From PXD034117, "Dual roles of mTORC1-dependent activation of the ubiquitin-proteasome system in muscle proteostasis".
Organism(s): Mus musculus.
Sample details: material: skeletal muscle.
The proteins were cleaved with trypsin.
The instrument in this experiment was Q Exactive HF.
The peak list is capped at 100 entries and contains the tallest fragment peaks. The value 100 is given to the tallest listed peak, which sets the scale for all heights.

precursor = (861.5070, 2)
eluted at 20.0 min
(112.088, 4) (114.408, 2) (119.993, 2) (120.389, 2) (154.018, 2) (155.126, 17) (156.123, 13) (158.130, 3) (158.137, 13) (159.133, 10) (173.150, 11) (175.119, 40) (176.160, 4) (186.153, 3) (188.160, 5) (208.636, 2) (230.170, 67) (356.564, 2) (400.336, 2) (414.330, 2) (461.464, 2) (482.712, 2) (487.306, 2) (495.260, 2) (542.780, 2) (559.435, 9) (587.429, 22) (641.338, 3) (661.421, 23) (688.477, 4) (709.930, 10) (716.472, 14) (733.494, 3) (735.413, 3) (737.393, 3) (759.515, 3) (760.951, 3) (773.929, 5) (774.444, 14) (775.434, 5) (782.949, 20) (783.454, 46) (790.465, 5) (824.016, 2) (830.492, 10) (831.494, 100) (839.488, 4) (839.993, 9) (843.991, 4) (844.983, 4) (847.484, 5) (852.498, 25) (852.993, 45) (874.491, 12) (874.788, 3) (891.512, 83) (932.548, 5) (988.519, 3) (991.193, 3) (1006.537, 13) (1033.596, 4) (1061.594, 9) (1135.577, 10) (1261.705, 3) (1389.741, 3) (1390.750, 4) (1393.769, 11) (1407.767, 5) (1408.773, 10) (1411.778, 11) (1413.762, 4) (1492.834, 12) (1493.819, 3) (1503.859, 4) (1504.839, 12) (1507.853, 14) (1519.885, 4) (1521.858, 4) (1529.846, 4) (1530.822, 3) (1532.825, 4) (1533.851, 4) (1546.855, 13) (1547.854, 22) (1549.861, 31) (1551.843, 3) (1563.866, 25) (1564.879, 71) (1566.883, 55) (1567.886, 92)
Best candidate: (+229.16)-K(+229.16)EDTEK(+229.16)ER (99%)
Formula: C65[13C]12H131N16[15N]3O24; Precursor error: +3.9 ppm; Explained intensity: 44%; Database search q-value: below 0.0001
Interpreted peaks:
175.119	y1
661.421	y3
790.465	y4
891.512	y5
1006.537	y6
1135.577	y7
587.429	b1
716.472	b2
831.494	b3
932.548	b4
1061.594	b5
709.930	b6++
774.444	b7++
874.491	y5-NH3
988.519	y6-H2O
495.260	y6-NH3++
559.435	a1
688.477	a2
1033.596	a5
852.498	p-H2O++
852.993	p-NH3++
112.088	imm(R-NH3)
230.170	tag ion